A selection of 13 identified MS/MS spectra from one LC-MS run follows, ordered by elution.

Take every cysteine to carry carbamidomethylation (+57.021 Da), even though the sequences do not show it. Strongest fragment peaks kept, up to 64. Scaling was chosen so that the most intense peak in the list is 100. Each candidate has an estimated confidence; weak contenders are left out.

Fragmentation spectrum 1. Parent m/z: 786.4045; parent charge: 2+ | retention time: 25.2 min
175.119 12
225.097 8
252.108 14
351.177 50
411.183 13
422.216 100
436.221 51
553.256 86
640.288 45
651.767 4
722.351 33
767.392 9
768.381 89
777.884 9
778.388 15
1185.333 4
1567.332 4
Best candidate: GGHVAMSKTETGQLR (very strong)
Intensity explained: 77%
Bond coverage: 7 of 14
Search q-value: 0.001
Peaks accounted for:
175.12  y1
252.11  b3
351.18  b4
422.22  b5
553.26  b6
640.29  b7
768.38  b8
777.88  p-NH3++
778.39  p-NH3++ isotope

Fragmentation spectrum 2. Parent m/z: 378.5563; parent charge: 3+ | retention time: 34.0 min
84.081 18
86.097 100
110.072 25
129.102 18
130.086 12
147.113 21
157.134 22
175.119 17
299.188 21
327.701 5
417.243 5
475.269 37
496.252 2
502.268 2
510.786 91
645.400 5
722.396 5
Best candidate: LAARPAHIER (strong) / LAARPAHLER (very weak)
The I/L forms fit the peaks equally well.
Intensity explained: 75%
Bond coverage: 5 of 9
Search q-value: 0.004
Peaks accounted for (first sequence):
86.10  L/I immonium
110.07  H immonium
157.13  a2
175.12  y1
417.24  y3
475.27  y8++
502.27  y9-NH3++
510.79  y9++
722.40  y6

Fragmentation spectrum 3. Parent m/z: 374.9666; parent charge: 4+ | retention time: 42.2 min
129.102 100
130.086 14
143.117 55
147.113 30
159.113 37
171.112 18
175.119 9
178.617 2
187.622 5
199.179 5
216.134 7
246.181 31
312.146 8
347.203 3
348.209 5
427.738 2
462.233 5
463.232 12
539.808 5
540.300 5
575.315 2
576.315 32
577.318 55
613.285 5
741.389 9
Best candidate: SKSVQLIKDHDVK (very strong)
Intensity explained: 43%
Bond coverage: 6 of 12
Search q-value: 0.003
Peaks accounted for:
129.10  y1-H2O
130.09  y1-NH3
147.11  y1
216.13  b2
246.18  y2
427.74  y7++
613.29  y5
741.39  y6

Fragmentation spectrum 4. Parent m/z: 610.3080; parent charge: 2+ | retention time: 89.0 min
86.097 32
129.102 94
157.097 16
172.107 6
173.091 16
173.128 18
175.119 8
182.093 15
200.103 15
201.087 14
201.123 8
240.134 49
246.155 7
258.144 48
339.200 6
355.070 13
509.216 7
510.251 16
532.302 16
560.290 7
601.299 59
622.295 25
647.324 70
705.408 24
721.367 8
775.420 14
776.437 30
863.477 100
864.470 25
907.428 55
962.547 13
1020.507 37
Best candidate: QAIGEVICSSR (very strong)
Intensity explained: 31%
Bond coverage: 6 of 10
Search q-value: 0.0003
Peaks accounted for:
86.10  L/I immonium
172.11  a2
175.12  y1
182.09  b2-H2O
200.10  b2
509.22  y4
601.30  p-H2O++
622.30  y5
721.37  y6
907.43  y8
1020.51  y9

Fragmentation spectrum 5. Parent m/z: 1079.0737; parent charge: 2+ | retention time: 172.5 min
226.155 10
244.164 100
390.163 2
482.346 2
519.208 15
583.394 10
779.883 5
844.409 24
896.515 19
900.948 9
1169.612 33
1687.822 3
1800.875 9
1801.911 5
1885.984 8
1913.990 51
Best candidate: RLVITPTDGSEPYEELIPK (strong)
Intensity explained: 98%
Bond coverage: 8 of 18
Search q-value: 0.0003
Peaks accounted for:
226.16  y2-H2O
244.16  y2
390.16  internal EPY
482.35  b4
519.21  internal EPYE
583.39  b5
779.88  b14++
844.41  b15++
896.52  b8
900.95  b16++
1169.61  b11
1687.82  b15
1800.88  b16
1885.98  a17
1913.99  b17

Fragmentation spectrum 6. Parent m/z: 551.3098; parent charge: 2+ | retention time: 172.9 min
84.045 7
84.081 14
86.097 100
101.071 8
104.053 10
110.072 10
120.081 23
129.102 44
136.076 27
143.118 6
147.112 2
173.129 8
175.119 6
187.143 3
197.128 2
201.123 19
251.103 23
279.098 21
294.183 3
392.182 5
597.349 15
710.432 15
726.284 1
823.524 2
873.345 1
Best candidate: DYLIFFRK (very strong)
Intensity explained: 77%
Bond coverage: 4 of 7
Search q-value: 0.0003
Peaks accounted for:
84.08  K-NH3 immonium
86.10  L/I immonium
120.08  F immonium
129.10  y1-H2O
136.08  Y immonium
147.11  y1
251.10  a2
279.10  b2
392.18  b3
597.35  y4
710.43  y5
823.52  y6

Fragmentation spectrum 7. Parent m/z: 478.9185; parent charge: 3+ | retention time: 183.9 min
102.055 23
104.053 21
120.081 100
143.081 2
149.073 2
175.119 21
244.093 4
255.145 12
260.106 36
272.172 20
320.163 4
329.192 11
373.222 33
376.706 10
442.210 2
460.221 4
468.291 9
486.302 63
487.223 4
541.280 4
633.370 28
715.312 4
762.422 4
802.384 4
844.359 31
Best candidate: MQISVNEFLTPR (very strong)
Intensity explained: 85%
Bond coverage: 8 of 11
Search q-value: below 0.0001
Peaks accounted for:
102.06  E immonium
104.05  M immonium
120.08  F immonium
175.12  y1
244.09  internal NE
255.15  y2-NH3
260.11  b2
272.17  y2
373.22  y3
442.21  b4-H2O
460.22  b4
468.29  y4-H2O
486.30  y4
541.28  b5-H2O
633.37  y5
762.42  y6
802.38  b7

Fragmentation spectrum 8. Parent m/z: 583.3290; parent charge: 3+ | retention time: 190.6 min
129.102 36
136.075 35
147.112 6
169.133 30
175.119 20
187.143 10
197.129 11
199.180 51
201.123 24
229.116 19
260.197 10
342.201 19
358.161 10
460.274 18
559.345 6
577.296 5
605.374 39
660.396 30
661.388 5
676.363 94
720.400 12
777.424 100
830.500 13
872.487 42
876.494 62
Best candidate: KTEAFVPVVGDGFLLR (strong)
Intensity explained: 59%
Bond coverage: 7 of 15
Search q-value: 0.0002
Peaks accounted for:
169.13  internal VP-CO
175.12  y1
197.13  internal VP
577.30  b5
605.37  y5
676.36  b6
720.40  y6
777.42  y7
872.49  b8
876.49  y8

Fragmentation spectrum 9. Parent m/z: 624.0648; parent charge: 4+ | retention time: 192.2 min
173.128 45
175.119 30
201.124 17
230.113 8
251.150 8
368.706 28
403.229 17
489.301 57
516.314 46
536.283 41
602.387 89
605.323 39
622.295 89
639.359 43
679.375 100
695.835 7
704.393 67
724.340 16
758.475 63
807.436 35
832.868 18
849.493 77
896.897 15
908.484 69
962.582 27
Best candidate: HLDGLPGGHMLDFGCGAGVLGATLK (strong)
Intensity explained: 38%
Bond coverage: 10 of 24
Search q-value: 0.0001
Peaks accounted for:
251.15  b2
489.30  y5
536.28  b5
602.39  y6
622.30  b12++
695.84  b13++
724.34  b14++
758.48  y8
832.87  b16++
896.90  b18++
Likely also present: GATGRPVPLLTQYLLDR, charge 3, m/z 624.02; its peaks: y1 175.12, b3 230.11, y3 403.23, y4 516.31, b7 639.36, y5 679.38, y6 807.44, b9 849.49, y7 908.48, b10 962.58

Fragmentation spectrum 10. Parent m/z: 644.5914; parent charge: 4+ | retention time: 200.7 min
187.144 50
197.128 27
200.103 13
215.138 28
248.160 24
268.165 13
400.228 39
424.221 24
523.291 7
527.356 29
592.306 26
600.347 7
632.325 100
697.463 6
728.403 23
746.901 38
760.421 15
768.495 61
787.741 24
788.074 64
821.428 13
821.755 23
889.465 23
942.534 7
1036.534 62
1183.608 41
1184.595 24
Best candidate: ITAAFGFKADTLGVFFEKPGTETK (strong)
Intensity explained: 66%
Bond coverage: 8 of 23
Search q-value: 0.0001
Peaks accounted for:
187.14  a2
197.13  b2-H2O
215.14  b2
248.16  y2
268.17  b3-H2O
592.31  y10++
632.33  y6
760.42  y7
787.74  y22+++
788.07  y22+++ isotope
821.43  y23+++
821.76  y23+++ isotope
889.47  y8
1036.53  y9
1183.61  y10

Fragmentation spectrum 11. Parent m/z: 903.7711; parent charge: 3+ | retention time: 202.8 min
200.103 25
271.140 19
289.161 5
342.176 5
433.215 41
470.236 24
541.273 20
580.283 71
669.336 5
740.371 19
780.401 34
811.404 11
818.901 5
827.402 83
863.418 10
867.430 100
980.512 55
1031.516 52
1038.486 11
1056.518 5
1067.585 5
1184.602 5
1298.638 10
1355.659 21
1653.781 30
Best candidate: AQAQAAQAASSAPSNGGGGFLSSIFGSGGR (very strong)
Intensity explained: 89%
Bond coverage: 17 of 29
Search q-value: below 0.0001
Peaks accounted for:
200.10  b2
271.14  b3
289.16  y3
342.18  internal AQAA
433.22  y5
470.24  b5
541.27  b6
580.28  y6
669.34  b7
740.37  b8
780.40  y8
811.40  b9
827.40  y18++
867.43  y9
980.51  y10
1038.49  b12-H2O
1056.52  b12
1184.60  y12
1298.64  y14
1355.66  y15
1653.78  y18

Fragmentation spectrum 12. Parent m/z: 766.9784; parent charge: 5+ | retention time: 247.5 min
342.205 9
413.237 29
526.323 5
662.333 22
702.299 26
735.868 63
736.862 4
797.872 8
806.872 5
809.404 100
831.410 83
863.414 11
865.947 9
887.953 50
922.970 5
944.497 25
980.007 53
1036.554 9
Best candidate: MMRPGEPPTKDAAETLFNNLFFSAERYDLSAVGR (strong)
Intensity explained: 60%
Bond coverage: 10 of 33
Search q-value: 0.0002
Peaks accounted for:
662.33  y12++
702.30  b6
735.87  y13++
797.87  b15-H2O++
806.87  b15++
809.40  y14++
863.41  b16++
865.95  y15++
922.97  y16++
980.01  y17++
1036.55  y9

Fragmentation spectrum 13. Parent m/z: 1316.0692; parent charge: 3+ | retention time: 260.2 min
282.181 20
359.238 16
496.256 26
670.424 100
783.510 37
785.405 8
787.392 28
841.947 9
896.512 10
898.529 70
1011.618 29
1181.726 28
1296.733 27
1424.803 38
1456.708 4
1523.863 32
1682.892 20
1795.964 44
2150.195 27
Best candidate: LAPFGATEPGISSVELLLPLAMTLVQDGLLDLPTLLAR selected as M+1 (strong)
Intensity explained: 91%
Bond coverage: 14 of 37
Peaks accounted for:
282.18  b3
359.24  y3
670.42  y6
783.51  y7
787.39  b8
898.53  y8
1011.62  y9
1181.73  y11
1296.73  y12
1424.80  y13
1456.71  b15
1523.86  y14
1682.89  b17
1795.96  b18
2150.20  y20

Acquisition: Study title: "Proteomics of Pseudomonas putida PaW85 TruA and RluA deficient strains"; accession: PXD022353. The sample material stems from Pseudomonas putida KT2440. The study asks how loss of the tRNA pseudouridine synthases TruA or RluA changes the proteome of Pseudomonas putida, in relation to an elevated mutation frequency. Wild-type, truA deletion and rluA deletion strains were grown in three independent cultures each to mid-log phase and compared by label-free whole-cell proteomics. Conditions of this sample: strain: PaW85 (KT2440 isogenic); material: whole cells; genotype: rluA deletion; medium: M9 glucose + casamino acids; time: mid-log phase. The proteins underwent trypsin digestion. Acquisition instrument: LTQ Orbitrap XL.